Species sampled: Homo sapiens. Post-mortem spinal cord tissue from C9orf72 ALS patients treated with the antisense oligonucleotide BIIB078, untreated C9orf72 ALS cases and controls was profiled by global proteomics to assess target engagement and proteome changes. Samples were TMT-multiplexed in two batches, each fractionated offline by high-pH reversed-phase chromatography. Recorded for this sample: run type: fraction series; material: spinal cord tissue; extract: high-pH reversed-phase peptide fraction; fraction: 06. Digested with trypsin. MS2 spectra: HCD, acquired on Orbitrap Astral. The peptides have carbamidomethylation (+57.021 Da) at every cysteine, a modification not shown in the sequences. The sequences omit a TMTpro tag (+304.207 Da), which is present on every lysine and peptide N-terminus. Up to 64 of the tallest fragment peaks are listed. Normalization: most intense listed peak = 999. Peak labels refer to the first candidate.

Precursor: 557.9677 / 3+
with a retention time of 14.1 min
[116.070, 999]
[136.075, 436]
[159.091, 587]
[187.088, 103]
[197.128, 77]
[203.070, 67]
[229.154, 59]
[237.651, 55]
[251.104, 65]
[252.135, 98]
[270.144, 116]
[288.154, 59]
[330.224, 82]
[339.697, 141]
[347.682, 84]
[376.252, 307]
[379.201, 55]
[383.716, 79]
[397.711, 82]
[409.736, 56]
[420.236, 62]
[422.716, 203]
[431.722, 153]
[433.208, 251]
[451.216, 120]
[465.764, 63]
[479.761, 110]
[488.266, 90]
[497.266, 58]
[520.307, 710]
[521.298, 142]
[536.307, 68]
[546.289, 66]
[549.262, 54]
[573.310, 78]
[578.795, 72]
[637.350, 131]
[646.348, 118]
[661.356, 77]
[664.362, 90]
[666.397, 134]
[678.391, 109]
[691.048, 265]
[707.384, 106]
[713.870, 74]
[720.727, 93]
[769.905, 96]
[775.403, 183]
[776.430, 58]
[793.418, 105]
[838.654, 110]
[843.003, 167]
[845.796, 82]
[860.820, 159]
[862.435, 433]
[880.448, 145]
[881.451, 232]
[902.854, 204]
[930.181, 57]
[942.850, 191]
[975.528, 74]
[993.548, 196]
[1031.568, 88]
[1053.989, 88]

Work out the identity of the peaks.
116.070: y_1 +P, 229.154: y_2 +I, 376.252: b_1 +A, 520.307: b_3 +SG, 793.418: b_5 +WS, 880.448: b_6 +S, 661.356: y_6-H2O, 775.403: b_5-H2O, 862.435: b_6-H2O, 975.528: b_7-H2O, 251.104: internal YS, 270.144: internal SSI-H2O, 288.154: internal SSI, 451.216: internal SSIY, 136.075: imm(Y), 159.091: imm(W)

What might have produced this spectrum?
ASGWSSIYSVTIP, 99%

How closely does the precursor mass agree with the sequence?
Theoretical m/z 557.9686; mass error -1.6 ppm.

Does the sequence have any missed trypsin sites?
Zero.

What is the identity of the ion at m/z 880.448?
m/z 880.448 is assigned as b_6, that is, the first 6 residues (ASGWSS), charge 1+.

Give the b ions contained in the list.
b1, b3, b5 and b6.